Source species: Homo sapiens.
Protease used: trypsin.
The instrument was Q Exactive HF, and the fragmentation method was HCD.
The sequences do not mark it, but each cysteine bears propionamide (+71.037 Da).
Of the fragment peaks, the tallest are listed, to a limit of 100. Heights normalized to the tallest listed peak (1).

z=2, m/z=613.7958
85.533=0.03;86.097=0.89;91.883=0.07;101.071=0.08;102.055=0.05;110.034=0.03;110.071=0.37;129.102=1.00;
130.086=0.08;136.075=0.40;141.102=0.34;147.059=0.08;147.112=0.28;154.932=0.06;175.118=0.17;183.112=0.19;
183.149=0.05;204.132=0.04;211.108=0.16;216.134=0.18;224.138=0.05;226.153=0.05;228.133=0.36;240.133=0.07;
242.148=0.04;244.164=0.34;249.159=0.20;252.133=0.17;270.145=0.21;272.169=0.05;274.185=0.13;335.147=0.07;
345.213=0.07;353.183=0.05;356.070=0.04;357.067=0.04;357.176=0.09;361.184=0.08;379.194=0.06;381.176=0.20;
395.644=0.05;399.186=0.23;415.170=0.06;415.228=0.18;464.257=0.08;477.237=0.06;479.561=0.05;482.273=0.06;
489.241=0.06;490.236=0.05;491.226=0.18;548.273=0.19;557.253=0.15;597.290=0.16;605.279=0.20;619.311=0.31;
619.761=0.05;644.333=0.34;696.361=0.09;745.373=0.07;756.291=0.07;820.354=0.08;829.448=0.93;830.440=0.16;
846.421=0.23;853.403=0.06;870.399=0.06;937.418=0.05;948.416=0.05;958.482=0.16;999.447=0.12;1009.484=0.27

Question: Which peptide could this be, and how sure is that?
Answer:
  LNECVDHTPK: 0.99

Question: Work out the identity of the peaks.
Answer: 129.102 is y1-H2O, 86.097 is imm. L/I, 110.071 is imm. H, 228.133 is b2, 244.164 is y2, 147.112 is y1, 605.279 is parent-NH3++, 491.226 is y8-H2O++, 211.108 is b2-NH3, 597.290 is y5, 557.253 is y9++, 999.447 is y8, 696.361 is y6, 357.176 is b3, 130.086 is y1-NH3, 464.257 is y4-H2O, 345.213 is y3, 853.403 is y7-NH3, 870.399 is y7, 482.273 is y4, 226.153 is y2-H2O, 102.055 is imm. E

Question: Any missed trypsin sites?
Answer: Missed sites: 0.

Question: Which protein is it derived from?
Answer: Glutathione S-transferase omega-1 (GSTO1, P78417), residues 189 to 198.

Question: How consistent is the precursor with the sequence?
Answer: theoretical_mz=613.7953; error=+0.8 ppm.